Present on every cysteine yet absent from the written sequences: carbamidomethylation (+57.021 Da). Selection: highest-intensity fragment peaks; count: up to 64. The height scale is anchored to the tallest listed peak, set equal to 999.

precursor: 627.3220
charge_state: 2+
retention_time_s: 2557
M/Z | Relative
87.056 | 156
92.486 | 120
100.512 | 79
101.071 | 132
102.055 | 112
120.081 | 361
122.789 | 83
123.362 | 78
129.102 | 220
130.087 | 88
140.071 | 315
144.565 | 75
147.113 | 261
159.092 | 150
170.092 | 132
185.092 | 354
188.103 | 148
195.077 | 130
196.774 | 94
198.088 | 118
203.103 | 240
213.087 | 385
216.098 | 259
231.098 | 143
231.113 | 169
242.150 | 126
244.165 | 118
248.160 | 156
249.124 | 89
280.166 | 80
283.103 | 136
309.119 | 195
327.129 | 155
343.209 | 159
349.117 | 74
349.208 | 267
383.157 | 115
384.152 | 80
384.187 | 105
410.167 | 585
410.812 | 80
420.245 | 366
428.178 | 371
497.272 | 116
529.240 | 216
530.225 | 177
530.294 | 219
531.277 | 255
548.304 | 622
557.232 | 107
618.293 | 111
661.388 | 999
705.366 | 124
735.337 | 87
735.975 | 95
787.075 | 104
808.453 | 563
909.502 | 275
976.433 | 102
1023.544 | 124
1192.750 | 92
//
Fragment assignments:
147.113 → y1 +K
248.160 → y2 +T
349.208 → y3 +T
420.245 → y4 +A
548.304 → y5 +Q
661.388 → y6 +I
808.453 → y7 +F
909.502 → y8 +T
1023.544 → y9 +N
231.098 → b2 +ET
129.102 → y1-18
130.087 → y1-17
530.294 → y5-18
531.277 → y5-17
213.087 → b2-18
327.129 → b3-18
428.178 → b4-18
102.055 → a1
203.103 → a2
188.103 → int(TN-28)
198.088 → int(TN-18)
216.098 → int(TN)
231.113 → int(TF-18)
242.150 → int(IQ)
249.124 → int(TF)
87.056 → imm N
101.071 → imm Q
120.081 → imm F
Top hit: ETNTFIQATTK, probability 0.99
Mods: none
Chemical formula: C54H88N14O20
Precursor error: -0.4 ppm
Matched intensity: 61%
Bond coverage: 9 of 10
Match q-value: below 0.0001
Species: Dicentrarchus labrax
Residues whose order the peaks leave open: E1-T2

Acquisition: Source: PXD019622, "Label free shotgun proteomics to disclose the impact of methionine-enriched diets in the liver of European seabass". Biological source: Dicentrarchus labrax. The peptides result from digestion with trypsin. Which instrument? Q Exactive.